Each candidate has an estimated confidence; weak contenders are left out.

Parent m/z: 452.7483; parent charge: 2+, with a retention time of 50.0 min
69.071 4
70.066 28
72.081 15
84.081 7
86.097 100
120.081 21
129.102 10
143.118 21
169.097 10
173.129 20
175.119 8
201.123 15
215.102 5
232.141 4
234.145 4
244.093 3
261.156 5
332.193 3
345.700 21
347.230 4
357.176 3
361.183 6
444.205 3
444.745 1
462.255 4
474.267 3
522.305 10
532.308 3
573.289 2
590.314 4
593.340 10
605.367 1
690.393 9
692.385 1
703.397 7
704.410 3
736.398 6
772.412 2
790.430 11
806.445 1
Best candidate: VDPAAYLR (prob. 0.95)
Modifications: none; Molecular formula: C41H65N11O12; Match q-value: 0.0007; From protein: Kinetochore-associated protein DSN1 homolog (Dsn1, Q9CYC5); Location: 254-261; Organism: Mus musculus; Observed mass: 903.482 Da; Order not shown by the fragments: V1-D2, A5-L7
Peak identities:
imm P: 70.07
imm V: 72.08
imm L/I: 86.10
int PA: 169.10
y1: 175.12
b2: 215.10
y6(2+): 345.70
y4: 522.31
y5: 593.34
y6: 690.39
Probable co-eluting peptide: ISLQDLSK, charge 2, m/z 452.26; its peaks: b2 201.12, y2 234.15, y3 347.23, y4 462.26, y5 590.31, y6 703.40, y7 790.43

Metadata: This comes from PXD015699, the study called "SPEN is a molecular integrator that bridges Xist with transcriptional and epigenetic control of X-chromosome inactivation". Sample: Mus musculus. Recorded for this sample: material: nuclear extract; extract: GFP-trap immunoprecipitate. Protein digestion was performed with trypsin. MS2 spectra: HCD, acquired on Q Exactive HF-X.